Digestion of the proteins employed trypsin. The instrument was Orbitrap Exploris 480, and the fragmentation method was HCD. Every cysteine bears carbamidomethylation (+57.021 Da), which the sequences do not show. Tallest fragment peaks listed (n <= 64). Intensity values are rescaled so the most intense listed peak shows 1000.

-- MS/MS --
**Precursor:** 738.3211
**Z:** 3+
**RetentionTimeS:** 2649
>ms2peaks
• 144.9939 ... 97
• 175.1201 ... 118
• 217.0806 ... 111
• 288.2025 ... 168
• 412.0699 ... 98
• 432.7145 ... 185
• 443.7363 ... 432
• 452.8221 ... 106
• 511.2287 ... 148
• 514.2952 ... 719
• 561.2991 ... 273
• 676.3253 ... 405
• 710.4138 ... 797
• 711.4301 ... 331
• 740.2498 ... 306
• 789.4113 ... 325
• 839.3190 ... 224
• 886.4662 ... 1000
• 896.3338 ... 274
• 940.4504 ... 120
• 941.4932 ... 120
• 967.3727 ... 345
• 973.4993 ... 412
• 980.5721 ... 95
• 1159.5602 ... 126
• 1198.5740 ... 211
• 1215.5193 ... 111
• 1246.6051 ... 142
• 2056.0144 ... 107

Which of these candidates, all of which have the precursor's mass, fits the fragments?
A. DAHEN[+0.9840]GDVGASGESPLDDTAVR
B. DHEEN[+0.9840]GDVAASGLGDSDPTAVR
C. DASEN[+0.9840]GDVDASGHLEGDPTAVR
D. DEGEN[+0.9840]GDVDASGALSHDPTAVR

Best fit: A
The number of matched b and y ions is 13 for A, 1 for B, 1 for C and 1 for D.

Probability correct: 0.90
Annotated peaks:
175.1201  y1
561.2991  y5
676.3253  y6
789.4113  y7
886.4662  y8
443.7363  y8^2
973.4993  y9
1159.5602  y11
1246.6051  y12
740.2498  b7
839.3190  b8
896.3338  b9
967.3727  b10
217.0806  ES internal